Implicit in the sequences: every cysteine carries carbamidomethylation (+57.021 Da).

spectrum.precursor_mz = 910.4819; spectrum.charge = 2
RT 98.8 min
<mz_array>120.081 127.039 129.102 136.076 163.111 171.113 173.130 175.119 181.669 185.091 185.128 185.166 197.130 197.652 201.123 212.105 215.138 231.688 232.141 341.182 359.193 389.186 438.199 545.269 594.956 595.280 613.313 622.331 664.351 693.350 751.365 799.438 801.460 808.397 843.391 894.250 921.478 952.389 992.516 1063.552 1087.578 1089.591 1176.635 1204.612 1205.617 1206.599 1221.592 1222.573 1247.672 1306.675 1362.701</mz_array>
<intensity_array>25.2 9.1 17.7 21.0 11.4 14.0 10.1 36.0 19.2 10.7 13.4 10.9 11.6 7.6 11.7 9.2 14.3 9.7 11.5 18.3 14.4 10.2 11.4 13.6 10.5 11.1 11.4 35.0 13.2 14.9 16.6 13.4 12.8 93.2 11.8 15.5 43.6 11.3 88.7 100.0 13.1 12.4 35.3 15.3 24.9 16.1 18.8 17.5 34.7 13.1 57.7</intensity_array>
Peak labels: 136.08 [immonium Y]; 171.11 [b2]; 173.13 [int TV-CO]; 175.12 [y1]; 185.13 [int AL]; 201.12 [int TV]; 232.14 [y2]; 341.18 [b4-H2O]; 359.19 [b4]; 622.33 [y6]; 751.37 [y7]; 808.40 [y8]; 921.48 [y9]; 992.52 [y10]; 1063.55 [y11]; 1176.64 [y12]; 1247.67 [y13]; 1362.70 [y14]
Call: VASTVDALAALGEGGYIGR, secure, 99%
Modified residues: none; Molecular formula: C79H130N22O27; Mass error: +0.9 ppm; Matched intensity: 59%; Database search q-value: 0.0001; Precursor neutral mass: 1818.949 Da

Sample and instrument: Species of origin: Mycobacterium tuberculosis H37Rv. The digesting enzyme was trypsin. Instrument: Orbitrap Eclipse.